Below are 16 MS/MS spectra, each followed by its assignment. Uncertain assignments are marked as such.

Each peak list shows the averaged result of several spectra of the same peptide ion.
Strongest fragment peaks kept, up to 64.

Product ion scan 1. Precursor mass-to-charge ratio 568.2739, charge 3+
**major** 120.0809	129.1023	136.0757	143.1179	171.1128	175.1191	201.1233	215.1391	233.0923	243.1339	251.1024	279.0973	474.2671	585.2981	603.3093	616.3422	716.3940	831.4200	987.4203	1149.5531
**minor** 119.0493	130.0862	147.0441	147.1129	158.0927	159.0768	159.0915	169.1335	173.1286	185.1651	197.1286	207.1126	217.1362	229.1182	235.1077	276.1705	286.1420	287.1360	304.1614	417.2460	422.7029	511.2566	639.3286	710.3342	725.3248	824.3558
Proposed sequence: YDFKGNFDLEGLER, probability 0.99
Calculated mass: 1701.7999 Da; From protein: Tryptophanase (tnaA, P0A853)
Assignments:
m/z 120.0809: imm F
m/z 136.0757: imm Y
m/z 143.1179: GL-CO internal
m/z 158.0927: y1-NH3
m/z 171.1128: GL internal
m/z 175.1191: y1
m/z 201.1233: DL-CO internal
m/z 215.1391: LE-CO internal
m/z 229.1182: DL internal
m/z 243.1339: LE internal
m/z 251.1024: a2
m/z 276.1705: FK internal
m/z 279.0973: b2
m/z 287.1360: y2-NH3
m/z 304.1614: y2
m/z 417.2460: y3
m/z 474.2671: y4
m/z 585.2981: y5-H2O
m/z 603.3093: y5
m/z 639.3286: y11^2
m/z 716.3940: y6
m/z 725.3248: b6
m/z 831.4200: y7
m/z 987.4203: b8
m/z 1149.5531: y10

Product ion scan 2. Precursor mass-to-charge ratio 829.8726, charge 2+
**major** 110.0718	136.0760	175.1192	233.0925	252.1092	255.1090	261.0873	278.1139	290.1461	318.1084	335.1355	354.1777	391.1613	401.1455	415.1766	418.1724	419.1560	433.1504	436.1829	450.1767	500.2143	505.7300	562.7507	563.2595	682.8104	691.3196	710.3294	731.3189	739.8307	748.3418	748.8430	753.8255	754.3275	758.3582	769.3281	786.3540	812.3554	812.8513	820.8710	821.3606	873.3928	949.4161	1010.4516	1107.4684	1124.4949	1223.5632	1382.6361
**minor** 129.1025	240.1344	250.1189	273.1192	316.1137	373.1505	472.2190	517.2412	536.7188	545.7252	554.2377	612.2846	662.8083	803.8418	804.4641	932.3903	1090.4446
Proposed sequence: YNGTVNHYFLC[Carbamidomethyl]DR, probability 0.99
Calculated mass: 1657.7307 Da; From protein: NADH-quinone oxidoreductase subunit G (nuoG, P33602)
Assignments:
m/z 110.0718: imm H
m/z 136.0760: imm Y
m/z 175.1192: y1
m/z 250.1189: a2
m/z 252.1092: NH internal
m/z 261.0873: b2-NH3
m/z 273.1192: y2-NH3
m/z 278.1139: b2
m/z 290.1461: y2
m/z 318.1084: b3-NH3
m/z 335.1355: b3
m/z 415.1766: NHY internal
m/z 418.1724: b4-H2O
m/z 419.1560: b4-NH3
m/z 433.1504: y3-NH3
m/z 436.1829: b4
m/z 450.1767: y3
m/z 505.7300: y7^2
m/z 517.2412: b5-H2O
m/z 554.2377: y8-NH3^2
m/z 562.7507: y8^2
m/z 563.2595: y4
m/z 612.2846: y9^2
m/z 662.8083: y10^2
m/z 682.8104: y11-NH3^2
m/z 691.3196: y11^2
m/z 710.3294: y5
m/z 739.8307: y12-NH3^2
m/z 748.3418: y12^2
m/z 748.8430: y12^2 13C
m/z 758.3582: a7
m/z 769.3281: b7-NH3
m/z 786.3540: b7
m/z 820.8710: precursor-H2O^2
m/z 821.3606: precursor-NH3^2
m/z 873.3928: y6
m/z 932.3903: b8-NH3
m/z 949.4161: b8
m/z 1010.4516: y7
m/z 1107.4684: y8-NH3
m/z 1124.4949: y8
m/z 1223.5632: y9

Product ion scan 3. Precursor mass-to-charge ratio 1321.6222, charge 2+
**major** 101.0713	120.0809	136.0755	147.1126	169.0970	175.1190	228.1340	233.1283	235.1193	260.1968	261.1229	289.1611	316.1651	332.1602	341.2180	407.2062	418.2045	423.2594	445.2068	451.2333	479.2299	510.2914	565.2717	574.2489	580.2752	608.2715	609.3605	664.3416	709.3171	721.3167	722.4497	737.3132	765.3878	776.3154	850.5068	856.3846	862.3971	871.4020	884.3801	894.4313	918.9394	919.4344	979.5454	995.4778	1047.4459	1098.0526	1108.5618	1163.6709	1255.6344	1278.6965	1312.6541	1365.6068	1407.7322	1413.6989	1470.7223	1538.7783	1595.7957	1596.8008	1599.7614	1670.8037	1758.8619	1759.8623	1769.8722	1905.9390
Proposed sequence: YPAFEEFYGMEDAIEQIVSYLK, probability 0.99
Calculated mass: 2641.2298 Da; From protein: Serine/threonine kinase YeaG (yeaG, P0ACY3)
Assignments:
m/z 101.0713: imm Q
m/z 120.0809: imm F
m/z 136.0755: imm Y
m/z 147.1126: y1
m/z 169.0970: PA internal
m/z 233.1283: a2
m/z 260.1968: y2
m/z 261.1229: b2
m/z 316.1651: PAF internal
m/z 332.1602: b3
m/z 341.2180: QIV internal
m/z 423.2594: y3
m/z 445.2068: PAFE internal
m/z 451.2333: a4
m/z 479.2299: b4
m/z 510.2914: y4
m/z 574.2489: PAFEE internal
m/z 580.2752: a5
m/z 608.2715: b5
m/z 609.3605: y5
m/z 709.3171: a6
m/z 721.3167: PAFEEF internal
m/z 722.4497: y6
m/z 737.3132: b6
m/z 850.5068: y7
m/z 856.3846: a7
m/z 884.3801: b7
m/z 979.5454: y8
m/z 1047.4459: b8
m/z 1163.6709: y10
m/z 1278.6965: y11
m/z 1407.7322: y12
m/z 1538.7783: y13
m/z 1595.7957: y14
m/z 1596.8008: y14 13C
m/z 1758.8619: y15
m/z 1759.8623: y15 13C
m/z 1905.9390: y16

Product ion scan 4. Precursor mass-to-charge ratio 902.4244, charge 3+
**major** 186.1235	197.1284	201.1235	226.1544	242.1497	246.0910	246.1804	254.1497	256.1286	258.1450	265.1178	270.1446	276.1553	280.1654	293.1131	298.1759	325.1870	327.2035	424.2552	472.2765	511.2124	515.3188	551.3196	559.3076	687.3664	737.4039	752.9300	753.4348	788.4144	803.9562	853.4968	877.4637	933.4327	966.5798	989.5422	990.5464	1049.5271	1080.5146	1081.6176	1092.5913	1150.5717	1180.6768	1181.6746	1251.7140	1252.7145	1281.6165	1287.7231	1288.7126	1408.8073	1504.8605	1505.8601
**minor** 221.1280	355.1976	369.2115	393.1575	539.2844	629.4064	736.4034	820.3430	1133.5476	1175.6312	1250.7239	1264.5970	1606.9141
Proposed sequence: YELQGDNIFMNVMTFNTQSPVEK, probability 0.99
Calculated mass: 2704.2513 Da; From protein: N-acetylneuraminate anomerase NanQ (nanQ, P45424)
Assignments:
m/z 258.1450: y2-H2O
m/z 265.1178: a2
m/z 276.1553: y2
m/z 293.1131: b2
m/z 393.1575: FMN internal
m/z 472.2765: y4
m/z 559.3076: y5
m/z 687.3664: y6
m/z 788.4144: y7
m/z 820.3430: b7
m/z 933.4327: b8
m/z 1049.5271: y9
m/z 1133.5476: y10-NH3
m/z 1150.5717: y10
m/z 1264.5970: y11-NH3
m/z 1281.6165: y11

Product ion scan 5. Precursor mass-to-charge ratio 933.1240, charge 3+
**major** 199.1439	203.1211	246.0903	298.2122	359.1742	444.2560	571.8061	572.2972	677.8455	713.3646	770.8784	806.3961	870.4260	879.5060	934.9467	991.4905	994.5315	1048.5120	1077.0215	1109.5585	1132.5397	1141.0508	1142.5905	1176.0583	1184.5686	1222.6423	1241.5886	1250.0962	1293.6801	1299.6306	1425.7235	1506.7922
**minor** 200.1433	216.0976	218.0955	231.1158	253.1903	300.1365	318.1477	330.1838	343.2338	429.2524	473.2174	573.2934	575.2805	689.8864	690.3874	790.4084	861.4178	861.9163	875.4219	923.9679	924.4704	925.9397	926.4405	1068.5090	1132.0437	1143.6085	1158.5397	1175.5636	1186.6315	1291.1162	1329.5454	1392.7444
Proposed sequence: VVVMSQ[Deamidated]GNIEQADAPDQVWREPATR, probability 0.95
Calculated mass: 2796.3501 Da; From protein: Sulfate/thiosulfate import ATP-binding protein CysA (cysA, P16676)
Assignments:
m/z 199.1439: b2
m/z 200.1433: b2 13C
m/z 203.1211: VM-CO internal
m/z 231.1158: VM internal
m/z 298.2122: b3
m/z 300.1365: VMS-H2O internal
m/z 318.1477: VMS internal
m/z 330.1838: VVM internal
m/z 429.2524: b4
m/z 444.2560: y4
m/z 571.8061: y9^2
m/z 573.2934: y5
m/z 677.8455: y11^2
m/z 713.3646: y12^2
m/z 770.8784: y13^2
m/z 806.3961: y14^2
m/z 861.4178: y15-H2O^2
m/z 861.9163: y15-NH3^2
m/z 870.4260: y15^2
m/z 925.9397: y16-H2O^2
m/z 926.4405: y16-NH3^2
m/z 934.9467: y16^2
m/z 991.4905: y17^2
m/z 1048.5120: y18^2
m/z 1068.5090: y19-NH3^2
m/z 1077.0215: y19^2
m/z 1132.5397: y20-H2O^2
m/z 1176.0583: y21-H2O^2
m/z 1291.1162: y23-H2O^2
m/z 1425.7235: y12

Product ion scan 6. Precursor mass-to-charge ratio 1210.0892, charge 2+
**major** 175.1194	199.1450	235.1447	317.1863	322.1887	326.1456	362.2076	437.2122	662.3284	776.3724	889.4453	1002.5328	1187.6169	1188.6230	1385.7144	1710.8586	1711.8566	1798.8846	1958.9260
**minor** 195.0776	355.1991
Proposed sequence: VVYVC[Carbamidomethyl]SPNN[Deamidated]PTGQLINPQDFR, probability 0.55; or VVYVC[Carbamidomethyl]SPN[Deamidated]NPTGQLINPQDFR, probability 0.45
The doubt is over which residue is modified.
From protein: Histidinol-phosphate aminotransferase (hisC, P06986)
Assignments, taking the likeliest candidate:
m/z 175.1194: y1
m/z 199.1450: b2
m/z 322.1887: y2
m/z 362.2076: b3
m/z 437.2122: y3
m/z 662.3284: y5
m/z 776.3724: y6
m/z 889.4453: y7
m/z 1002.5328: y8
m/z 1187.6169: y10
m/z 1188.6230: y10 13C
m/z 1385.7144: y12
m/z 1711.8566: y15
m/z 1798.8846: y16
m/z 1958.9260: y17

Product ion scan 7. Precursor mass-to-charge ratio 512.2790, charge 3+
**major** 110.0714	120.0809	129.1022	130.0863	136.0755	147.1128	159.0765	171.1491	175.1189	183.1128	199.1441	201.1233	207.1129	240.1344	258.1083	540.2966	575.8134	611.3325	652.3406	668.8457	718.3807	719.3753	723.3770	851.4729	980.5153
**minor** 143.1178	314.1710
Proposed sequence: VVDAAVEKAYKGER, probability 0.99
Calculated mass: 1533.8151 Da; From protein: Isocitrate dehydrogenase [NADP] (icd, P08200)
Assignments:
m/z 136.0755: imm Y
m/z 171.1491: a2
m/z 175.1189: y1
m/z 199.1441: b2
m/z 258.1083: DAA internal
m/z 314.1710: b3
m/z 540.2966: y9^2
m/z 575.8134: y10^2
m/z 611.3325: y11^2
m/z 652.3406: y5
m/z 668.8457: y12^2
m/z 718.3807: y13^2
m/z 723.3770: y6
m/z 851.4729: y7
m/z 980.5153: y8

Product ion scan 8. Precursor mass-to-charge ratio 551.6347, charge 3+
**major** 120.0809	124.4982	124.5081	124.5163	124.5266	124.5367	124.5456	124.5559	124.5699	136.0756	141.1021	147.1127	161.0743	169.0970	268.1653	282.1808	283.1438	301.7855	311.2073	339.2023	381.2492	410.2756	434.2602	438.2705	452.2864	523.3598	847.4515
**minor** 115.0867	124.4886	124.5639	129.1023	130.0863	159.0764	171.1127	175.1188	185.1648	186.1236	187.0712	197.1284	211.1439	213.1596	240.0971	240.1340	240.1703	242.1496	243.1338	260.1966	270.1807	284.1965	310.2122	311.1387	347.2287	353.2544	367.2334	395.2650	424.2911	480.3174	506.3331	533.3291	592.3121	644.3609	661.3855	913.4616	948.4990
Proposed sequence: YFPALLTGEQVSSLK, probability 0.99
Calculated mass: 1651.8821 Da; From protein: Cytidine deaminase (cdd, P0ABF6)
Assignments:
m/z 120.0809: imm F
m/z 129.1023: y1-H2O
m/z 130.0863: y1-NH3
m/z 136.0756: imm Y
m/z 147.1127: y1
m/z 260.1966: y2
m/z 283.1438: a2
m/z 311.1387: b2
m/z 347.2287: y3
m/z 434.2602: y4
m/z 533.3291: y5
m/z 592.3121: b5
m/z 644.3609: y6-NH3
m/z 661.3855: y6
m/z 847.4515: y8
m/z 948.4990: y9

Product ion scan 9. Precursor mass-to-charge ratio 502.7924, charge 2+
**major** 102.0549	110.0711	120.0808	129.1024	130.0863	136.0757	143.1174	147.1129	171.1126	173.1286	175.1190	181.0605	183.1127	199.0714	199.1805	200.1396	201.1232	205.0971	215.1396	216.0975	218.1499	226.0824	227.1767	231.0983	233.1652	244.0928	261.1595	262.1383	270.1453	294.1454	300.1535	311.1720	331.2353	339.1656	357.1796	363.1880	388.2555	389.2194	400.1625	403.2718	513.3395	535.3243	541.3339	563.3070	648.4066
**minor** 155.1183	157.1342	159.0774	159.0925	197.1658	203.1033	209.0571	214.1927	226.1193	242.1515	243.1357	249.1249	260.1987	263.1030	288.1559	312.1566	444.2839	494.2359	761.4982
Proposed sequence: ENILFGLAK, probability 0.99
Calculated mass: 1003.5702 Da; From protein: Autoinducer 2 import ATP-binding protein LsrA (lsrA, P77257)
Assignments:
m/z 102.0549: a1
m/z 120.0808: imm F
m/z 129.1024: y1-H2O
m/z 130.0863: y1-NH3
m/z 143.1174: GL-CO internal
m/z 147.1129: y1
m/z 171.1126: GL internal
m/z 199.1805: IL-CO internal
m/z 200.1396: y2-H2O
m/z 201.1232: y2-NH3
m/z 205.0971: FG internal
m/z 216.0975: a2
m/z 218.1499: y2
m/z 226.0824: b2-H2O
m/z 227.1767: IL internal
m/z 233.1652: LF-CO internal
m/z 242.1515: GLA internal
m/z 244.0928: b2
m/z 261.1595: LF internal
m/z 331.2353: y3
m/z 339.1656: b3-H2O
m/z 357.1796: b3
m/z 388.2555: y4
m/z 389.2194: FGLA internal
m/z 535.3243: y5
m/z 648.4066: y6
m/z 761.4982: y7

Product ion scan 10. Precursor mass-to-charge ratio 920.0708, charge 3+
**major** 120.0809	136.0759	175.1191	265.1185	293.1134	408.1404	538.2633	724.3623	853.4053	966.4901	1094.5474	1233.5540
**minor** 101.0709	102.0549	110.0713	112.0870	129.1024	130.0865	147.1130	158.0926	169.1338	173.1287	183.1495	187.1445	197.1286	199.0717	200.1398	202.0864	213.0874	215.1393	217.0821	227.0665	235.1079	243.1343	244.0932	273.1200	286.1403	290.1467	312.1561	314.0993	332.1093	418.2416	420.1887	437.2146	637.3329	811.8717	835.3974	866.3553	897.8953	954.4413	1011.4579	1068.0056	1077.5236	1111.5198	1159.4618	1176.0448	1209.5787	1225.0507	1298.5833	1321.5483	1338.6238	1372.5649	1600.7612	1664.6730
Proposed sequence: YEDESLNLGDYVEDQIESVTFDR, carrying a sodium ion in place of a proton (+21.982 Da) at an undetermined site, probability 0.99
From protein: Transcription termination/antitermination protein NusA (nusA, P0AFF6)
Assignments:
m/z 101.0709: imm Q
m/z 102.0549: imm E
m/z 112.0870: imm R-NH3
m/z 120.0809: imm F
m/z 136.0759: imm Y
m/z 158.0926: y1-NH3
m/z 175.1191: y1
m/z 199.0717: ES-H2O internal
m/z 215.1393: IE-CO internal
m/z 217.0821: ES internal
m/z 243.1343: IE internal
m/z 244.0932: DQ internal
m/z 265.1185: a2
m/z 273.1200: y2-NH3
m/z 290.1467: y2
m/z 293.1134: b2
m/z 314.0993: DES-H2O internal
m/z 332.1093: DES internal
m/z 408.1404: b3
m/z 420.1887: y3-NH3
m/z 437.2146: y3
m/z 538.2633: y4
m/z 637.3329: y5
m/z 724.3623: y6
m/z 835.3974: y7-H2O
m/z 853.4053: y7
m/z 897.8953: y15^2
m/z 954.4413: y16^2
m/z 966.4901: y8
m/z 1011.4579: y17^2
m/z 1068.0056: y18^2
m/z 1077.5236: y9-NH3
m/z 1094.5474: y9
m/z 1111.5198: y19^2
m/z 1176.0448: y20^2
m/z 1209.5787: y10
m/z 1225.0507: y21-NH3^2
m/z 1233.5540: y21^2
m/z 1338.6238: y11
m/z 1600.7612: y13
m/z 1664.6730: b14

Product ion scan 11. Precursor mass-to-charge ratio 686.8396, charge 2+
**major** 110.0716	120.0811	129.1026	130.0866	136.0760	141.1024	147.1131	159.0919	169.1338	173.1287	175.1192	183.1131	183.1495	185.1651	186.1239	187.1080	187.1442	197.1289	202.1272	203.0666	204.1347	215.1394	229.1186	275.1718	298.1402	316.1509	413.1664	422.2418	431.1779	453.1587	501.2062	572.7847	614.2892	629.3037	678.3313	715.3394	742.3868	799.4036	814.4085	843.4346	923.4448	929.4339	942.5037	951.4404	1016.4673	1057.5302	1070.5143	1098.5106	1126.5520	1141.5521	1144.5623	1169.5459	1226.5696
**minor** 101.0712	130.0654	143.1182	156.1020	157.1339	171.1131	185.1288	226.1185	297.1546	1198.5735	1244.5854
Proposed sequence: DLSDVTLGQFAGK and a sodium ion in place of a proton (+21.982 Da), position not fixed by the fragments, probability 0.99
From protein: Thiol peroxidase (tpx, P0A862)
Assignments:
m/z 101.0712: imm Q
m/z 120.0811: imm F
m/z 129.1026: y1-H2O
m/z 130.0866: y1-NH3
m/z 143.1182: LG-CO internal
m/z 147.1131: y1
m/z 171.1131: LG internal
m/z 186.1239: y2-H2O
m/z 187.1080: y2-NH3
m/z 187.1442: TL-CO internal
m/z 197.1289: TL-H2O internal
m/z 204.1347: y2
m/z 215.1394: TL internal
m/z 229.1186: b2
m/z 275.1718: y3
m/z 298.1402: b3-H2O
m/z 316.1509: b3
m/z 422.2418: y4
m/z 453.1587: b4
m/z 572.7847: y11^2
m/z 678.3313: precursor-NH3^2
m/z 923.4448: a9
m/z 951.4404: b9
m/z 1057.5302: y10
m/z 1070.5143: a10
m/z 1098.5106: b10
m/z 1126.5520: y11-H2O
m/z 1141.5521: a11
m/z 1144.5623: y11
m/z 1169.5459: b11
m/z 1198.5735: a12
m/z 1226.5696: b12

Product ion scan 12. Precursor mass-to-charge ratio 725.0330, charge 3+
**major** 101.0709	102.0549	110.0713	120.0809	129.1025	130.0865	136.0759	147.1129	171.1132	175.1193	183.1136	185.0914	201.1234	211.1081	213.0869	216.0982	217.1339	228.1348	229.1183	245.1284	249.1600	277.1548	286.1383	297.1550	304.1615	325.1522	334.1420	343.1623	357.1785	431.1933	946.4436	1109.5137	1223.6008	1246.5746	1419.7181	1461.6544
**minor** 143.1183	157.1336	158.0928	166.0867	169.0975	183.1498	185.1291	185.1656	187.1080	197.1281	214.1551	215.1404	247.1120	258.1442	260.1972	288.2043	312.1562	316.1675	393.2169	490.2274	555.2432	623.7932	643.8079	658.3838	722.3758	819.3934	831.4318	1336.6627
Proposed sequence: YLVSQVM[Oxidation]LSEEDRFEALK, probability 0.90
Calculated mass: 2172.0773 Da; From protein: Malate:quinone oxidoreductase (mqo, P33940)
Assignments:
m/z 101.0709: imm Q
m/z 102.0549: imm E
m/z 120.0809: imm F
m/z 129.1025: y1-H2O
m/z 130.0865: y1-NH3
m/z 136.0759: imm Y
m/z 147.1129: y1
m/z 249.1600: a2
m/z 260.1972: y2
m/z 277.1548: b2
m/z 1223.6008: y10
m/z 1419.7181: y12-CH4SO

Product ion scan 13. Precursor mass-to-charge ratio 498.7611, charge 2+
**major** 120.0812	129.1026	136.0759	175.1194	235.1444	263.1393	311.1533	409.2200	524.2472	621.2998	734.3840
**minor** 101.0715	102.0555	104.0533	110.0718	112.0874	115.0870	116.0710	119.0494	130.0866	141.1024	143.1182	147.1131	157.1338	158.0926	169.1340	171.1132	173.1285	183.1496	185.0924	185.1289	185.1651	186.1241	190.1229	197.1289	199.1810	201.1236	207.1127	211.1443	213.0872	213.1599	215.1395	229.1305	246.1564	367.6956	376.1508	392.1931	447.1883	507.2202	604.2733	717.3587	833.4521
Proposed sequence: YVLPDYAR, probability 0.99
Calculated mass: 995.5076 Da; From protein: Uncharacterized protein YjjI (yjjI, P37342)
Assignments:
m/z 112.0874: imm R-NH3
m/z 136.0759: imm Y
m/z 158.0926: y1-NH3
m/z 175.1194: y1
m/z 183.1496: LP-CO internal
m/z 185.0924: PD-CO internal
m/z 185.1651: VL-CO internal
m/z 211.1443: LP internal
m/z 213.0872: PD internal
m/z 213.1599: VL internal
m/z 229.1305: y2-NH3
m/z 235.1444: a2
m/z 246.1564: y2
m/z 263.1393: b2
m/z 311.1533: y5^2
m/z 367.6956: y6^2
m/z 376.1508: PDY internal
m/z 392.1931: y3-NH3
m/z 409.2200: y3
m/z 447.1883: PDYA internal
m/z 507.2202: y4-NH3
m/z 524.2472: y4
m/z 604.2733: y5-NH3
m/z 621.2998: y5
m/z 717.3587: y6-NH3
m/z 734.3840: y6
m/z 833.4521: y7

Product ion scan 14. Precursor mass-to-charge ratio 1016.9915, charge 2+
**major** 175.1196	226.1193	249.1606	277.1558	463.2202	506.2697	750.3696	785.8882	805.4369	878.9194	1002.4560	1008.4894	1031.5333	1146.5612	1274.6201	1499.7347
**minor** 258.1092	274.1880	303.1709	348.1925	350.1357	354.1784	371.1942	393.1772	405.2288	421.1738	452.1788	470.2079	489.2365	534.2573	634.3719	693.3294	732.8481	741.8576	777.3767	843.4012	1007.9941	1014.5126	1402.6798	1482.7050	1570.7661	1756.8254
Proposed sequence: YLADAPQQDPEGNKTMVR, probability 0.99
Calculated mass: 2031.9684 Da; From protein: DNA topoisomerase 1 (topA, P06612)
Assignments:
m/z 175.1196: y1
m/z 226.1193: PQ internal
m/z 249.1606: a2
m/z 258.1092: ADA internal
m/z 274.1880: y2
m/z 277.1558: b2
m/z 348.1925: b3
m/z 354.1784: PQQ internal
m/z 371.1942: LADA internal
m/z 405.2288: y3
m/z 463.2202: b4
m/z 506.2697: a5
m/z 534.2573: b5
m/z 634.3719: y5
m/z 693.3294: y12-NH3^2
m/z 741.8576: y13-NH3^2
m/z 750.3696: y13^2
m/z 777.3767: y14-NH3^2
m/z 785.8882: y14^2
m/z 805.4369: y7
m/z 843.4012: y15^2
m/z 878.9194: y16^2
m/z 1002.4560: b9
m/z 1007.9941: precursor-H2O^2
m/z 1008.4894: precursor-NH3^2
m/z 1014.5126: y9-NH3
m/z 1031.5333: y9
m/z 1146.5612: y10
m/z 1274.6201: y11
m/z 1402.6798: y12
m/z 1482.7050: y13-NH3
m/z 1499.7347: y13
m/z 1570.7661: y14
m/z 1756.8254: y16

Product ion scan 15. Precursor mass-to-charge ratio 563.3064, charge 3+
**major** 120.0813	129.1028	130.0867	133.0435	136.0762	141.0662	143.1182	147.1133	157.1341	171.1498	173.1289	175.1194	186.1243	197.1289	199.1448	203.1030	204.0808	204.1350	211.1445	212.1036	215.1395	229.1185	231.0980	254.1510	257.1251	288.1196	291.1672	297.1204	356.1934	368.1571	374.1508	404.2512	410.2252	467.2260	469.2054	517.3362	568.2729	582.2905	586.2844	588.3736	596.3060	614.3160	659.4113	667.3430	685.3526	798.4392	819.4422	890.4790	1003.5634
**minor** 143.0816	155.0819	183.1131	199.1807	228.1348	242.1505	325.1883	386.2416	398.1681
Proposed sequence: VVTEGAGALAC[Carbamidomethyl]AALLSGK, probability 0.99
Calculated mass: 1686.8975 Da; From protein: L-threonine dehydratase catabolic TdcB (tdcB, P0AGF6)
Assignments:
m/z 129.1028: y1-H2O
m/z 130.0867: y1-NH3
m/z 133.0435: imm C(cam)
m/z 143.0816: AA internal
m/z 147.1133: y1
m/z 171.1498: a2
m/z 186.1243: y2-H2O
m/z 199.1448: b2
m/z 203.1030: TE-CO internal
m/z 204.1350: y2
m/z 231.0980: TE internal
m/z 242.1505: GAL internal
m/z 257.1251: GAGA internal
m/z 288.1196: TEG internal
m/z 291.1672: y3
m/z 374.1508: AC[Carbamidomethyl]AA internal
m/z 386.2416: y4-H2O
m/z 404.2512: y4
m/z 410.2252: y8^2
m/z 517.3362: y5
m/z 588.3736: y6
m/z 596.3060: b7-H2O
m/z 614.3160: b7
m/z 659.4113: y7
m/z 667.3430: b8-H2O
m/z 685.3526: b8
m/z 798.4392: b9
m/z 819.4422: y8
m/z 890.4790: y9
m/z 1003.5634: y10

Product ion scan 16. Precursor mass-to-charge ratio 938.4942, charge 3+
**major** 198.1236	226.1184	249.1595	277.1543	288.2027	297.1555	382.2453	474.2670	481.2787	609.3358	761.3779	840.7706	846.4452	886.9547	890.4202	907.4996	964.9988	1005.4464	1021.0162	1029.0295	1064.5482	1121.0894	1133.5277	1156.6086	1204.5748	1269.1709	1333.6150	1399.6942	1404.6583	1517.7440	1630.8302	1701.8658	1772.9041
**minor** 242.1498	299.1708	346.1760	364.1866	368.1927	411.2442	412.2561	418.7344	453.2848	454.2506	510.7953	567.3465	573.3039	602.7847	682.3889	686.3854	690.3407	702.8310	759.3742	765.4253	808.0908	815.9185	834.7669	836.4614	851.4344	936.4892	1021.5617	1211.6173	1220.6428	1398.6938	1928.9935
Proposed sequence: YIPQAIAQGVAAIIAEAKDEATDGEIR, probability 0.99
Calculated mass: 2812.4607 Da; From protein: UDP-N-acetylmuramoyl-L-alanyl-D-glutamate--2,6-diaminopimelate ligase (murE, P22188)
Assignments:
m/z 198.1236: PQ-CO internal
m/z 226.1184: PQ internal
m/z 242.1498: VAA internal
m/z 249.1595: a2
m/z 277.1543: b2
m/z 288.2027: y2
m/z 297.1555: PQA internal
m/z 299.1708: GVAA internal
m/z 474.2670: y4
m/z 481.2787: PQAIA internal
m/z 573.3039: b5
m/z 609.3358: PQAIAQ internal
m/z 686.3854: b6
m/z 690.3407: y6
m/z 702.8310: y13^2
m/z 759.3742: y14^2
m/z 761.3779: y7
m/z 815.9185: y15^2
m/z 846.4452: y25^3
m/z 851.4344: y16^2
m/z 886.9547: y17^2
m/z 890.4202: y8
m/z 936.4892: y18^2
m/z 964.9988: y19^2
m/z 1005.4464: y9
m/z 1029.0295: y20^2
m/z 1064.5482: y21^2
m/z 1121.0894: y22^2
m/z 1156.6086: y23^2
m/z 1204.5748: y11
m/z 1220.6428: y24^2
m/z 1269.1709: y25^2
m/z 1333.6150: y12
m/z 1404.6583: y13
m/z 1517.7440: y14
m/z 1630.8302: y15
m/z 1701.8658: y16
m/z 1772.9041: y17
m/z 1928.9935: y19

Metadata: The specimen is from Escherichia coli. Ions fragmented via HCD.